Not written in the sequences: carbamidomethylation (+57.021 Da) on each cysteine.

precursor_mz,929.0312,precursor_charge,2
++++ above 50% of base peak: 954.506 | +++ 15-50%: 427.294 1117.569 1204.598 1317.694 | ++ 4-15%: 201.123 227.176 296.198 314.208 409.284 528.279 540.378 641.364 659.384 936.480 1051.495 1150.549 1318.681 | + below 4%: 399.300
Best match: IISLLLSYPSPELQAGR (0.90)
Formula: C85H141N21O25; Precursor error: +3.8 ppm; Residues the ladder does not order: P9-R17
Ion assignments:
954.506  y9+
1204.598  y11+
1317.694  y12+
1117.569  y10+
427.294  b4+
314.208  b3+
296.198  b3-H2O+
409.284  b4-H2O+
540.378  b5+
227.176  b2+
201.123  IS internal
399.300  a4+

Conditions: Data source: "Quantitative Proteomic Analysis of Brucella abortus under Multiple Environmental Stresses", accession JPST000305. The biological material was derived from Brucella abortus. Sample conditions: strain: 104-M; material: cells. Protease for the digest: trypsin. Instrument for these spectra: Q Exactive.